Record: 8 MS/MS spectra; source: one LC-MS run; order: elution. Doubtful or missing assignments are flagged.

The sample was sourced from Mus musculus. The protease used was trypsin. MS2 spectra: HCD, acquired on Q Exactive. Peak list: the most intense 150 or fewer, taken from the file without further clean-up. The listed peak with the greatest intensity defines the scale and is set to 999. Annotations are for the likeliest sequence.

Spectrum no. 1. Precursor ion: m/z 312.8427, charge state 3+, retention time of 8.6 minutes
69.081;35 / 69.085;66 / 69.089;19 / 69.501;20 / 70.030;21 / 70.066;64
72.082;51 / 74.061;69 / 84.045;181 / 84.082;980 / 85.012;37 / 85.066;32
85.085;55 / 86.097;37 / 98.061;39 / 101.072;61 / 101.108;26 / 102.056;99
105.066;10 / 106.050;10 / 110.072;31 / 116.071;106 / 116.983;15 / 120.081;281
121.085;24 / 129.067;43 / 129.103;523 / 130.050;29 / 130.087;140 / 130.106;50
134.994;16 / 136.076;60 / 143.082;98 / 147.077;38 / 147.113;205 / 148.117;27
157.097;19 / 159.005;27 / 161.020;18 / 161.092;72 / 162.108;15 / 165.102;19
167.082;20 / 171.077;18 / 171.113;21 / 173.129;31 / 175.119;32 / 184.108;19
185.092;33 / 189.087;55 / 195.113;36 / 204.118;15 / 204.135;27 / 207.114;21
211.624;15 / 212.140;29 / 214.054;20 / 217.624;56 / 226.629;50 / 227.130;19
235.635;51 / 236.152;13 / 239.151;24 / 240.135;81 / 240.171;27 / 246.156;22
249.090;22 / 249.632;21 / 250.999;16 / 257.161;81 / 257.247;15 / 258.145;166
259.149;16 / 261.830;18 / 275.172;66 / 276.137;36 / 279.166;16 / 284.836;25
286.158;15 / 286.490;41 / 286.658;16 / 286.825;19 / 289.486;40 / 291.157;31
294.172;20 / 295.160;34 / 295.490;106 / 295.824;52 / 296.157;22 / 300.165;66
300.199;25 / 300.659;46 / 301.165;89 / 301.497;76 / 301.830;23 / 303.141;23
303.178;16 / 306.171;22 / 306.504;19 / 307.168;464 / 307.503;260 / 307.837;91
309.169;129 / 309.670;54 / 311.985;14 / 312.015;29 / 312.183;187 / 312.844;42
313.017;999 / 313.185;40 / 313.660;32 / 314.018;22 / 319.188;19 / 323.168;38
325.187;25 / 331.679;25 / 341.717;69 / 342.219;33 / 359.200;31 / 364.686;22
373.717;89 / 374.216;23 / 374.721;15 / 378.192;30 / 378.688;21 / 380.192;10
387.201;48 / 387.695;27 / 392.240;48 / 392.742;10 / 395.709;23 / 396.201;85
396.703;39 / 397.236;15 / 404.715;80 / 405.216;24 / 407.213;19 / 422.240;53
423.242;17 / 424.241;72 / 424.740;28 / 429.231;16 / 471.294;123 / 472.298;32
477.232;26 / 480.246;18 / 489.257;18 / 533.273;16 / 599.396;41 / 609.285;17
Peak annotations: y1++ at 74.06 | E-H2O immonium at 84.05 | K-NH3 immonium at 84.08 | K-NH3 immonium 13C at 85.09 | Q immonium at 101.07 | a1 at 101.11 | E immonium at 102.06 | F immonium at 120.08 | F immonium 13C at 121.09 | b2++ at 129.10 | y1-NH3 at 130.09 | y1 at 147.11 | y1 13C at 148.12 | y3++ at 211.62 | b2-NH3 at 240.17 | b4-NH3++ at 249.63 | y2-H2O at 257.16 | b4++ at 258.15 | y2 at 275.17 | precursor-NH3+++ at 307.17 | precursor-NH3+++ 13C at 307.50 | precursor-NH3+++ 13C2 at 307.84 | precursor+++ at 312.84 | b5-NH3++ at 323.17 | b5++ at 331.68 | b6-NH3++ at 387.20 | b6++ at 395.71 | y6-NH3++ at 396.20 | y6-NH3++ 13C at 396.70 | y6++ at 404.72 | y6++ 13C at 405.22 | y3 at 422.24 | y3 13C at 423.24 | y4-H2O at 533.27
Peptide call: KKEEFQK
Certainty: 60%
Could also be: anything else, probability 40%

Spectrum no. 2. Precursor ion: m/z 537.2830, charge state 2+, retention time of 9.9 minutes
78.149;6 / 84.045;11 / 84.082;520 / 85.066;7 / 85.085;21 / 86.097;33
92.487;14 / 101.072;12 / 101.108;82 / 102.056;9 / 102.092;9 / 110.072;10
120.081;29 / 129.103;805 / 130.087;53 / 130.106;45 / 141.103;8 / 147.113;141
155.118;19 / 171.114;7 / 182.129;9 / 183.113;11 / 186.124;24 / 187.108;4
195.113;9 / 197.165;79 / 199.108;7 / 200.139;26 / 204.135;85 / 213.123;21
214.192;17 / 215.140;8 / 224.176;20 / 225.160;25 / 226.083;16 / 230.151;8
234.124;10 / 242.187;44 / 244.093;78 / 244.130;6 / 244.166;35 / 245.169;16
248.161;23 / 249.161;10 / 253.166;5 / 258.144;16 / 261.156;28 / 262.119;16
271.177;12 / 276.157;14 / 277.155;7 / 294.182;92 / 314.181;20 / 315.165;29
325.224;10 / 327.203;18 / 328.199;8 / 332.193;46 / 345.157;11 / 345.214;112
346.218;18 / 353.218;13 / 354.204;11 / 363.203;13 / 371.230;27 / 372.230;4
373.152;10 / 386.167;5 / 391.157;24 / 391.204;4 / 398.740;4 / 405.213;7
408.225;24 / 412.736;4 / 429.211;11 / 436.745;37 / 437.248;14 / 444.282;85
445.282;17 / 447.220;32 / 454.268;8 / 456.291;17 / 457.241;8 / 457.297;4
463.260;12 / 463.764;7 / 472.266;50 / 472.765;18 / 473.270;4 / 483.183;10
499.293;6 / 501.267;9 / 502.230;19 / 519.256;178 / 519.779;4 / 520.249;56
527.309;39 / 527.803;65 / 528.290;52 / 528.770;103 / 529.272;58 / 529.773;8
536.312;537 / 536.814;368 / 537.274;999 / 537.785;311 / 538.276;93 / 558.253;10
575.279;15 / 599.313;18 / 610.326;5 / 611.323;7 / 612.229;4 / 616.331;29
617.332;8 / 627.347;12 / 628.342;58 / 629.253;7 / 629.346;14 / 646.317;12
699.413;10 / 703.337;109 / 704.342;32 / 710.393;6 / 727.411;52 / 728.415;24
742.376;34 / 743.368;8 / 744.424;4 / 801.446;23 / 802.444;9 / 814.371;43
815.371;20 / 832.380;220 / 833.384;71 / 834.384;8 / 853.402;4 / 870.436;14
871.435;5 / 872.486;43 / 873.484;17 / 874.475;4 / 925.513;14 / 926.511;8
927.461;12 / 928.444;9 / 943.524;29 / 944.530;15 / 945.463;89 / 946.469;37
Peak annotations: E-H2O immonium at 84.05 | K-NH3 immonium at 84.08 | K-NH3 immonium 13C at 85.09 | L/I immonium at 86.10 | Q immonium at 101.07 | a1 at 101.11 | E immonium at 102.06 | y1-H2O at 129.10 | y1-NH3 at 130.09 | y1-H2O 13C at 130.11 | y1 at 147.11 | y2-H2O at 186.12 | y2-NH3 at 187.11 | y2 at 204.14 | a2 at 214.19 | b2-H2O at 224.18 | b2-NH3 at 225.16 | b2 at 242.19 | y3-H2O at 314.18 | y3-NH3 at 315.17 | y3 at 332.19 | b3-H2O at 353.22 | b3-NH3 at 354.20 | b3 at 371.23 | b3 13C at 372.23 | EGAQ internal at 386.17 | y4-H2O at 429.21 | y4 at 447.22 | b5 at 499.29 | precursor-NH3++ at 528.77 | precursor-NH3++ 13C at 529.27 | precursor-NH3++ 13C2 at 529.77 | y5-NH3 at 558.25 | y5 at 575.28 | b6-NH3 at 610.33 | b6 at 627.35 | y6 at 646.32 | y7 at 703.34 | y7 13C at 704.34 | b7 at 742.38 | y8-H2O at 814.37 | y8-H2O 13C at 815.37 | y8 at 832.38 | y8 13C at 833.38 | y8 13C2 at 834.38 | b8-NH3 at 853.40 | b8 at 870.44 | b8 13C at 871.44 | b9 at 927.46 | y9-NH3 at 928.44 | y9 at 945.46 | y9 13C at 946.47
Peptide call: KIEGAQN[Deamidated]QGK
Certainty: 90%
Could also be: KIEGAQ[Deamidated]NQGK, probability 5%
The doubt is over which residue is modified.

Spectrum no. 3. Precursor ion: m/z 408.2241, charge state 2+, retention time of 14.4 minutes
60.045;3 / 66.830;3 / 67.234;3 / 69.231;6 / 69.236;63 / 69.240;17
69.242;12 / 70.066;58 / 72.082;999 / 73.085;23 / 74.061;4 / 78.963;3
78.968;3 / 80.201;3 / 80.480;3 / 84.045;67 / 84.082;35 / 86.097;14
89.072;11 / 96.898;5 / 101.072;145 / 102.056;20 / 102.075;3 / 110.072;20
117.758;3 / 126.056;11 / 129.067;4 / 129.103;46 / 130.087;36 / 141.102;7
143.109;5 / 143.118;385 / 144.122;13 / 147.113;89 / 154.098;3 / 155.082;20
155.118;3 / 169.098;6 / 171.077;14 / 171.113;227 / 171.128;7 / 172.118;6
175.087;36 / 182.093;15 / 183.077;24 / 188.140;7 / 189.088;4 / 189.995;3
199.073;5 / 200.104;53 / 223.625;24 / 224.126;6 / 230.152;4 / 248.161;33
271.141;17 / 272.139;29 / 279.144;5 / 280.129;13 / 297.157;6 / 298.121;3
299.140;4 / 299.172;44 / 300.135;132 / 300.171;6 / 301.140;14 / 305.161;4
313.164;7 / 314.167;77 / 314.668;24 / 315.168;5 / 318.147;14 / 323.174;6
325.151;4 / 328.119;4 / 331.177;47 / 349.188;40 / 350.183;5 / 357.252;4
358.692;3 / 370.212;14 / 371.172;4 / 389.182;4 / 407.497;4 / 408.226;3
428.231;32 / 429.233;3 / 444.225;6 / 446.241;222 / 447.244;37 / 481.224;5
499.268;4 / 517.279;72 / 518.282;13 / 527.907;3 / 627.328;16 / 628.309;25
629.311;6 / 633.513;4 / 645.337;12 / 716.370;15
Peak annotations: P immonium at 70.07 | V immonium at 72.08 | V immonium 13C at 73.09 | Q-NH3 immonium at 84.05 | K-NH3 immonium at 84.08 | Q immonium at 101.07 | Q immonium 13C at 102.08 | y1-H2O at 129.10 | y1-NH3 at 130.09 | AP-CO internal at 141.10 | a2 at 143.12 | a2 13C at 144.12 | y1 at 147.11 | AP internal at 169.10 | b2 at 171.11 | b2 13C at 172.12 | AQ internal at 200.10 | AQA internal at 271.14 | PW[Oxidation]-CO internal at 272.14 | QAP internal at 297.16 | b3 at 299.17 | PW[Oxidation] internal at 300.14 | PW[Oxidation] internal 13C at 301.14 | y5++ at 323.17 | y2-H2O at 331.18 | y2 at 349.19 | y6++ at 358.69 | b4 at 370.21 | APW[Oxidation] internal at 371.17 | precursor++ at 408.23 | y3-H2O at 428.23 | y3-H2O 13C at 429.23 | y3 at 446.24 | y3 13C at 447.24 | y4-H2O at 499.27 | y4 at 517.28 | y4 13C at 518.28 | y5-NH3 at 628.31 | y5-NH3 13C at 629.31 | y5 at 645.34 | y6 at 716.37
Peptide call: VAQAPW[Oxidation]K
Certainty: 75%
Could also be: anything else, probability 25%

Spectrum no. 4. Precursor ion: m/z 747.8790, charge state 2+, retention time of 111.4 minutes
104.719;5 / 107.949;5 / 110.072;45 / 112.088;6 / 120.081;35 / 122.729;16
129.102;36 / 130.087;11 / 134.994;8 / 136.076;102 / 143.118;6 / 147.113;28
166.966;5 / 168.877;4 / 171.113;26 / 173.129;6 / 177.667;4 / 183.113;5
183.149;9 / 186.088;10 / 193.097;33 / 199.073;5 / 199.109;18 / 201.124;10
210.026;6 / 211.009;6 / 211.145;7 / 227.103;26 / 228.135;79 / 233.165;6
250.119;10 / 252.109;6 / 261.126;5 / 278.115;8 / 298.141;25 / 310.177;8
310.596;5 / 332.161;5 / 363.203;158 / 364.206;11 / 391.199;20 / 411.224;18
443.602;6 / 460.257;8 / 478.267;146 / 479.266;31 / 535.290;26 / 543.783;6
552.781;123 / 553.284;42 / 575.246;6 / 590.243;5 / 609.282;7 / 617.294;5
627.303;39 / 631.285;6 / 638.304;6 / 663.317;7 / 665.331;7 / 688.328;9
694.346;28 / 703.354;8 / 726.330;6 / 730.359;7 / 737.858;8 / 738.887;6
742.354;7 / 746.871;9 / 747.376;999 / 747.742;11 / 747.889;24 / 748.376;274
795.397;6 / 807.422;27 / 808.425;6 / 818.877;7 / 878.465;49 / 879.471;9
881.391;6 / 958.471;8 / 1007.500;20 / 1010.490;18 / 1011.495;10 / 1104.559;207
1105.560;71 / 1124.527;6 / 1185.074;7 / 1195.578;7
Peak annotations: y1-H2O at 129.10 | y1-NH3 at 130.09 | Y immonium at 136.08 | a2 at 143.12 | y1 at 147.11 | b2 at 171.11 | PE-CO internal at 199.11 | PE internal at 227.10 | b3 at 228.14 | YP internal at 261.13 | GGY internal at 278.12 | PEA internal at 298.14 | y2 at 310.18 | PAY internal at 332.16 | y3-H2O at 363.20 | y3-H2O 13C at 364.21 | b4 at 391.20 | PEAL internal at 411.22 | y4-H2O at 460.26 | y4 at 478.27 | y4 13C at 479.27 | y10-H2O++ at 543.78 | y10++ at 552.78 | y10++ 13C at 553.28 | b6 at 617.29 | PEALTD internal at 627.30 | b7 at 688.33 | y6 at 694.35 | y7 at 807.42 | y7 13C at 808.43 | y8 at 878.47 | y8 13C at 879.47 | y9 at 1007.50 | y10 at 1104.56 | y10 13C at 1105.56
Peptide call: LGGYPEALTDPAYK
Certainty: 99%
Could also be: none

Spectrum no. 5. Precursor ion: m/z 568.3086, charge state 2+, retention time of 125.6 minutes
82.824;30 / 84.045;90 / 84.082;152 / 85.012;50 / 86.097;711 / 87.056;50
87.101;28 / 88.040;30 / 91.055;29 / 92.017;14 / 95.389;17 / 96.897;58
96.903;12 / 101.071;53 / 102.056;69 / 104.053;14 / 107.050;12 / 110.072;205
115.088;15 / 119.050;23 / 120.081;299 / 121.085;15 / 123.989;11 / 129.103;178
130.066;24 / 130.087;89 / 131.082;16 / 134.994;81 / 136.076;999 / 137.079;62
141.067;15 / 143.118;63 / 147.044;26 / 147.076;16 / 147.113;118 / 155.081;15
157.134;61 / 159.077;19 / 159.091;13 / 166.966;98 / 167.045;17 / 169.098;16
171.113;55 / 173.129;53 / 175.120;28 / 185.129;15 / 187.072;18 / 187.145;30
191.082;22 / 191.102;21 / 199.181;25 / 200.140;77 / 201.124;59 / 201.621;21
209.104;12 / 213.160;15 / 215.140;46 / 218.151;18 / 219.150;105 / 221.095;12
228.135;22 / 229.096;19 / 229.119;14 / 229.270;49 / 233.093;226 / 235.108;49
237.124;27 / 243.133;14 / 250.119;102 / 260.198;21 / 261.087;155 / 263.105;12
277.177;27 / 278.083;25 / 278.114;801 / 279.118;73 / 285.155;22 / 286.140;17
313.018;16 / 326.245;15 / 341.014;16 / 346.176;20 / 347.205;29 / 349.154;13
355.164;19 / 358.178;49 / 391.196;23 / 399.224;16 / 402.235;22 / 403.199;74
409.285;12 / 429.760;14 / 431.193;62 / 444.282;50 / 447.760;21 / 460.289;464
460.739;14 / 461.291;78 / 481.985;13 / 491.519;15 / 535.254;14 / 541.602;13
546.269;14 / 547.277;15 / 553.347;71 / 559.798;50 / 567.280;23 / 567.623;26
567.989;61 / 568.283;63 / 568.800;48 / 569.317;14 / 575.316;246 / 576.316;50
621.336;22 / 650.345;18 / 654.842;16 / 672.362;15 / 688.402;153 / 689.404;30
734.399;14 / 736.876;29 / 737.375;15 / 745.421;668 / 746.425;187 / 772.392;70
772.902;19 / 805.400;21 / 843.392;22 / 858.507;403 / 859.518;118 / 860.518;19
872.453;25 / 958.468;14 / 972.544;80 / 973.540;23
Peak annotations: L/I immonium at 86.10 | N immonium at 87.06 | L/I immonium 13C at 87.10 | D immonium at 88.04 | Y immonium at 136.08 | Y immonium 13C at 137.08 | LG-CO internal at 143.12 | LG internal at 171.11 | y2 at 191.10 | NL-CO internal at 200.14 | LD-CO internal at 201.12 | NL internal at 228.14 | LD internal at 229.12 | a2 at 250.12 | b2-NH3 at 261.09 | b2 at 278.11 | b2 13C at 279.12 | NLG internal at 285.16 | GLD internal at 286.14 | y3 at 347.21 | b3 at 391.20 | LGLD internal at 399.22 | y8++ at 429.76 | b4-NH3 at 431.19 | y4 at 460.29 | y4 13C at 461.29 | precursor-NH3++ at 559.80 | y5 at 575.32 | y5 13C at 576.32 | y6 at 688.40 | y6 13C at 689.40 | y7 at 745.42 | y7 13C at 746.43 | b7-NH3 at 772.39 | y8 at 858.51 | y8 13C at 859.52 | y8 13C2 at 860.52 | y9 at 972.54 | y9 13C at 973.54
Peptide call: YNLGLDLRTA
Certainty: 99%
Could also be: none

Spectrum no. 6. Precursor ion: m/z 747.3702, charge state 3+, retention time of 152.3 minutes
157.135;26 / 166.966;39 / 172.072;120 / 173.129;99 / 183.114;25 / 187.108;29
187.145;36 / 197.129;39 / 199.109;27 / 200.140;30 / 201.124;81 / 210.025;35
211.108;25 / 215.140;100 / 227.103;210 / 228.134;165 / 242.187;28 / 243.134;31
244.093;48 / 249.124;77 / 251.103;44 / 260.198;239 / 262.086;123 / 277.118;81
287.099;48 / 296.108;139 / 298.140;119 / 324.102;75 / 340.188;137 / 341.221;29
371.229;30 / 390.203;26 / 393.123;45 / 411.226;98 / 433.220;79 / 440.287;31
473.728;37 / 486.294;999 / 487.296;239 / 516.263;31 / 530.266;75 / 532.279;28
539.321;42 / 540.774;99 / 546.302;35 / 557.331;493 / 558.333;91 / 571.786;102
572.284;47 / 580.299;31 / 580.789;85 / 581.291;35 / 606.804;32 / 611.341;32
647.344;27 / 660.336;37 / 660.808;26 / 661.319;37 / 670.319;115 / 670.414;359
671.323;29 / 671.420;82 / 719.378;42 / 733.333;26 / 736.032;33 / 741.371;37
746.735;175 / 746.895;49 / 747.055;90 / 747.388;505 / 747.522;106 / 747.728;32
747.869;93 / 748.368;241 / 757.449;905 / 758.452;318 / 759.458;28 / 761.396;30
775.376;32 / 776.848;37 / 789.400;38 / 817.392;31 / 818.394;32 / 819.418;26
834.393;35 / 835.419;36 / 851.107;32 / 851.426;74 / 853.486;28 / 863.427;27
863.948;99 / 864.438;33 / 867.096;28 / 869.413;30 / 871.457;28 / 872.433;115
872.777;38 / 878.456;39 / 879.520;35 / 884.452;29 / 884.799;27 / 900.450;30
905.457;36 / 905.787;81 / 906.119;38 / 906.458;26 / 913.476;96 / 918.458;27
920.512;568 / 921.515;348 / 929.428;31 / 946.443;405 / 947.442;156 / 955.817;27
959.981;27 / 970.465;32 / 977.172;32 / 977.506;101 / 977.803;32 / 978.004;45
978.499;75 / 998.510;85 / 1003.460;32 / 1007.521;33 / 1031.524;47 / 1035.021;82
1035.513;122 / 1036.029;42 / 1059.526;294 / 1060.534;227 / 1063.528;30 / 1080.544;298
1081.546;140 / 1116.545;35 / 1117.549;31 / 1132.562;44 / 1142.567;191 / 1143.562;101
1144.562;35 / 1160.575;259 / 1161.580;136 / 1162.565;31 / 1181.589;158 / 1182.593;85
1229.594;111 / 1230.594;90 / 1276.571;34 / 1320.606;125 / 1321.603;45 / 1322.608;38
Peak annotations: b2 at 172.07 | SL-CO internal at 173.13 | SL-H2O internal at 183.11 | LT-CO internal at 187.15 | LT-H2O internal at 197.13 | PQ[Deamidated]-CO internal at 199.11 | QV-CO internal at 200.14 | SL internal at 201.12 | LT internal at 215.14 | PQ[Deamidated] internal at 227.10 | QV internal at 228.13 | y2-H2O at 242.19 | EL internal at 243.13 | DQ internal at 244.09 | FE-CO internal at 249.12 | YS internal at 251.10 | y2 at 260.20 | TC[Carbamidomethyl] internal at 262.09 | FE internal at 277.12 | b3 at 287.10 | C[Carbamidomethyl]Y-CO internal at 296.11 | APQ[Deamidated] internal at 298.14 | C[Carbamidomethyl]Y internal at 324.10 | PQ[Deamidated]I internal at 340.19 | y3-H2O at 371.23 | FEL internal at 390.20 | LAPQ[Deamidated] internal at 411.23 | RFE internal at 433.22 | b8++ at 473.73 | y4 at 486.29 | y4 13C at 487.30 | b9++ at 530.27 | y9++ at 540.77 | RFEL internal at 546.30 | y5 at 557.33 | y5 13C at 558.33 | b10-H2O++ at 571.79 | b10-H2O++ 13C at 572.28 | b10++ at 580.79 | b10++ 13C at 581.29 | b11++ at 660.81 | y6 at 670.41 | y6 13C at 671.42 | b12-H2O++ at 733.33 | precursor-H2O+++ at 741.37 | y7 at 757.45 | y7 13C at 758.45 | y7 13C2 at 759.46 | b13-H2O++ at 776.85 | a7 at 789.40 | b7 at 817.39 | b7 13C at 818.39 | y14++ at 863.95 | y15++ at 913.48 | y8 at 920.51 | y8 13C at 921.52 | b8 at 946.44 | b8 13C at 947.44 | y16++ at 977.51 | y16++ 13C at 978.00 | y16++ 13C2 at 978.50 | a9 at 1031.52 | y17++ at 1035.02 | b9 at 1059.53 | b9 13C at 1060.53 | y9 at 1080.54 | y9 13C at 1081.55 | b10-H2O at 1142.57 | b10-H2O 13C at 1143.56 | b10-H2O 13C2 at 1144.56 | b10 at 1160.58 | b10 13C at 1161.58 | y10 at 1181.59 | y10 13C at 1182.59 | b11 at 1320.61 | b11 13C at 1321.60 | b11 13C2 at 1322.61
Peptide call: GNDQVRFELTC[Carbamidomethyl]YSLAPQ[Deamidated]IK
Certainty: 98%
Could also be: none

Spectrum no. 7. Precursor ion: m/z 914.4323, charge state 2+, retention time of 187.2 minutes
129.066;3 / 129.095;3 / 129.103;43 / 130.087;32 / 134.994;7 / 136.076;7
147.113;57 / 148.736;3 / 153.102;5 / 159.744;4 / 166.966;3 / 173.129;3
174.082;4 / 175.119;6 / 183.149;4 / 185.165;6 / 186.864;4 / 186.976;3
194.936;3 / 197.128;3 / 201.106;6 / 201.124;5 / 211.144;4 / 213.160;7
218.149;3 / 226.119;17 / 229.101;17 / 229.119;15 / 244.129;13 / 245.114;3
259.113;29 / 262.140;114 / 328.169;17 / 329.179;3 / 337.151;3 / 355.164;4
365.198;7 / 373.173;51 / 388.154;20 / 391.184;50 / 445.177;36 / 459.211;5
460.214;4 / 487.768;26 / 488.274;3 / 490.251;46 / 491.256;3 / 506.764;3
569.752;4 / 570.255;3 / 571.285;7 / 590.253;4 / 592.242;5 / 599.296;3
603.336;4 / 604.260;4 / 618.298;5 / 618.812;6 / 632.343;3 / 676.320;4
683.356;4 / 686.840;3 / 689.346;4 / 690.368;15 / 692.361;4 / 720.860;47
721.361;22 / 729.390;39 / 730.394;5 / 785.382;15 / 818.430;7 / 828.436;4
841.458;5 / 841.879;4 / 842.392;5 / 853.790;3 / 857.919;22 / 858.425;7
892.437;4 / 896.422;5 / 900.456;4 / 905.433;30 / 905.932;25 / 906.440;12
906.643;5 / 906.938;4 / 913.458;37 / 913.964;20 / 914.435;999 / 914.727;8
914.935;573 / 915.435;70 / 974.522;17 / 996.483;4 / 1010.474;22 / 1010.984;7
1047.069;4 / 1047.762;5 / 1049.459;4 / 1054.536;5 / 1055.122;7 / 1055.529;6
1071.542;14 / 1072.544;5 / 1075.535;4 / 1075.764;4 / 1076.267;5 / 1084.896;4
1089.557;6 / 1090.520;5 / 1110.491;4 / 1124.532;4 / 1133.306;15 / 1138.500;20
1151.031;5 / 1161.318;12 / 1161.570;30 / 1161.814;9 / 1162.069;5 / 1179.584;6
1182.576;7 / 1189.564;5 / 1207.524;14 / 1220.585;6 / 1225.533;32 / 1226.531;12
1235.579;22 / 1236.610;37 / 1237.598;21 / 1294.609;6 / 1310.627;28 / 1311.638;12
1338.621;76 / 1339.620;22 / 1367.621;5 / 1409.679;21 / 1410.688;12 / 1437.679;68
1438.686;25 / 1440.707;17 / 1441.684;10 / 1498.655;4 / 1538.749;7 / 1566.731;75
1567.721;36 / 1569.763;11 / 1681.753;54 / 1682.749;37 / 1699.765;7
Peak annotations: GA internal at 129.07 | y1-H2O at 129.10 | y1-NH3 at 130.09 | y1 at 147.11 | SI-CO internal at 173.13 | IV-CO internal at 185.17 | SI internal at 201.12 | IV internal at 213.16 | VE internal at 229.12 | y2-H2O at 244.13 | y2-NH3 at 245.11 | b2 at 259.11 | y2 at 262.14 | GASI internal at 329.18 | y3-H2O at 373.17 | b3 at 388.15 | y3 at 391.18 | b4 at 445.18 | y9++ at 487.77 | y9++ 13C at 488.27 | y4 at 490.25 | y4 13C at 491.26 | b10++ at 569.75 | b10++ 13C at 570.26 | b5 at 592.24 | y5 at 603.34 | b11-H2O++ at 604.26 | y11++ at 618.81 | y6 at 690.37 | y12++ at 692.36 | y13++ at 720.86 | y13++ 13C at 721.36 | y14++ at 785.38 | y8 at 818.43 | precursor-H2O++ at 905.43 | precursor-H2O++ 13C at 905.93 | precursor-H2O++ 13C2 at 906.44 | precursor-H2O++ 13C3 at 906.94 | precursor++ at 914.44 | precursor++ 13C at 914.94 | precursor++ 13C2 at 915.44 | y9 at 974.52 | b9-H2O at 1049.46 | y10-H2O at 1071.54 | y10-H2O 13C at 1072.54 | y10 at 1089.56 | b10 at 1138.50 | b11-H2O at 1207.52 | b11 at 1225.53 | b11 13C at 1226.53 | y11 at 1236.61 | a12 at 1310.63 | a12 13C at 1311.64 | b12 at 1338.62 | b12 13C at 1339.62 | b13 at 1437.68 | b13 13C at 1438.69 | y13 at 1440.71 | b14 at 1566.73 | y14 at 1569.76 | b15 at 1681.75 | b15 13C at 1682.75
Peptide call: [Formyl]-MVEGFFDRGASIVEDK
Certainty: 85%
Could also be: anything else, probability 15%

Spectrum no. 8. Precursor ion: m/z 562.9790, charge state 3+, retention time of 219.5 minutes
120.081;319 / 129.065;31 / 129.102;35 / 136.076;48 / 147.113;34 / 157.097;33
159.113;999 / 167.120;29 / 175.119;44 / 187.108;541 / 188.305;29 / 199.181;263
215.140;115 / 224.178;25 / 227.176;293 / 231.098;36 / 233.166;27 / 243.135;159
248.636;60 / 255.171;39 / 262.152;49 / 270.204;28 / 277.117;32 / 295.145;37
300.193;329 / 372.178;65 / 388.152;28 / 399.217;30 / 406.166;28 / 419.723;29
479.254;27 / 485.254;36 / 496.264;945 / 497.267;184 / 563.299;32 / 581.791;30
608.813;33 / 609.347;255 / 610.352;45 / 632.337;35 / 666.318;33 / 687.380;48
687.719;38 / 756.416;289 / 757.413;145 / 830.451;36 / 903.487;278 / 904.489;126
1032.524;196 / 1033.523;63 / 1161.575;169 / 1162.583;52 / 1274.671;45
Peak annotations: F immonium at 120.08 | a2 at 159.11 | y1 at 175.12 | b2 at 187.11 | LL-CO internal at 199.18 | LE-CO internal at 215.14 | LL internal at 227.18 | LE internal at 243.14 | y4++ at 248.64 | y2 at 262.15 | Q[Deamidated]F internal at 277.12 | FF internal at 295.15 | b3 at 300.19 | LEQ[Deamidated] internal at 372.18 | y3 at 399.22 | y4 at 496.26 | y4 13C at 497.27 | y5 at 609.35 | y5 13C at 610.35 | y6 at 756.42 | y6 13C at 757.41 | y7 at 903.49 | y7 13C at 904.49 | y8 at 1032.52 | y8 13C at 1033.52 | y9 at 1161.58 | y9 13C at 1162.58 | y10 at 1274.67
Peptide call: SVLLLEQ[Deamidated]FFLPHSR
Certainty: 99%
Could also be: none